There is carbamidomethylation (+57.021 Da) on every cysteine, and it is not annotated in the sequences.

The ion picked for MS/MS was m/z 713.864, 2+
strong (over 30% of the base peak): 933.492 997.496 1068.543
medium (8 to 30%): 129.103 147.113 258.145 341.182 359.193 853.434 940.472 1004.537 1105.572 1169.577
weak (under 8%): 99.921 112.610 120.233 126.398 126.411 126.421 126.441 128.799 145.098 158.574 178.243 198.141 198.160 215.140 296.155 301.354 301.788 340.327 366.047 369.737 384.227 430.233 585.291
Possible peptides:
  SGLTAGSTM[Oxidation]TGATKK, probability 0.90
Modified residues: oxidation on M9; Formula: C57H103N17O23S; Matched intensity: 71%; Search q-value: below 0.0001; Precursor neutral mass: 1425.713 Da
Peak annotations:
y10: 997.496
y11: 1068.543
y12: 1169.577
y11-CH4SO: 1004.537
y9: 940.472
b4: 359.193
b3: 258.145
b4-H2O: 341.182
y1-H2O: 129.103
y8: 853.434
y1: 147.113
b5: 430.233
y12 2+: 585.291
LT internal: 215.140

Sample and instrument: Source species: Sordaria macrospora. Recorded for this sample: strain: R19027 (wild type); genotype: wild type; genome: PRJNA391581; material: mycelium; time: 7 days; medium: BMM liquid medium; method: trypsin digestion, pH 8. Digestion was done with trypsin.